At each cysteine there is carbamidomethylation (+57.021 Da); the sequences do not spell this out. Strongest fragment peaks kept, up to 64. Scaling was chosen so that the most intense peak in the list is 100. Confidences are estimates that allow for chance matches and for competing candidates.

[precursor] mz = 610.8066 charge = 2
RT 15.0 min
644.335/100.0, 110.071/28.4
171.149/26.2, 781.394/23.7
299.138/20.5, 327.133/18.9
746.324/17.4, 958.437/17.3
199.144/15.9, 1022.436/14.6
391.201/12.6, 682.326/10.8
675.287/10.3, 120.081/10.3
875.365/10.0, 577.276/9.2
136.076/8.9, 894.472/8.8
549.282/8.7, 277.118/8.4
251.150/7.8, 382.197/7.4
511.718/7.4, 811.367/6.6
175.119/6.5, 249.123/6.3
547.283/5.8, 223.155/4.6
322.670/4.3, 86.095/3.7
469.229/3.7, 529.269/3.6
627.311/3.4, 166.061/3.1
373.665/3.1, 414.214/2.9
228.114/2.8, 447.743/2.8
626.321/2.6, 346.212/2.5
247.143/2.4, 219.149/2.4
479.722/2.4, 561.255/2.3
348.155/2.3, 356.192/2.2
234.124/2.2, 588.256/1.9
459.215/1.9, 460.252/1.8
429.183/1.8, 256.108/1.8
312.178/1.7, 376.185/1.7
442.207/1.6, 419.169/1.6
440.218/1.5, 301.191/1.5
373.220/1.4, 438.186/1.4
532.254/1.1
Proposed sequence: YYIHPSSPTR (prob. 99%)
Modified residues: none | Theoretical neutral mass: 1219.5986 Da | Error: +0.1 ppm | Backbone bonds with an ion: 8 of 9 | Order not fixed by the main ion series: P8-T9
Peak labels:
y1: 175.119
y3: 373.220
y4: 460.252
y5: 547.283
y6: 644.335
y6^2+: 322.670
y7: 781.394
y7^2+: 391.201
y8: 894.472
y8^2+: 447.743
y9^2+: 529.269
b2: 327.133
b3: 440.218
b4: 577.276
y3-NH3: 356.192
y6-H2O: 626.321
y6-NH3: 627.311
y7-H2O^2+: 382.197
a2: 299.138
a4: 549.282
int. IH-CO: 223.155
int. IH: 251.150
int. YIH: 414.214
immonium L/I: 86.095
immonium H: 110.071
immonium Y: 136.076
Probably mixed in: VVFEASEM[+15.9949]HR/2 at m/z 610.79, with b2 199.144, y2 312.178, b3 346.212, y3 459.215, y4 588.256, y5 675.287, y6 746.324, y7 875.365, y8 1022.436

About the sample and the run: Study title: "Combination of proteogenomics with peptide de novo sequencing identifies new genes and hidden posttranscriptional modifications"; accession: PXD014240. The sample was sourced from Sordaria macrospora. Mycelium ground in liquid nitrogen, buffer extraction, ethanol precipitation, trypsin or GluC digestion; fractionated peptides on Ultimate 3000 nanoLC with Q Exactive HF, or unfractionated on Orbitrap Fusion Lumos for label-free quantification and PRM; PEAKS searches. Sample details: strain: R19027 (wild type); genotype: wild type; genome: PRJNA391581; material: mycelium; time: 7 days; medium: BMM liquid medium; method: trypsin digestion, pH 8. Proteolysis: trypsin.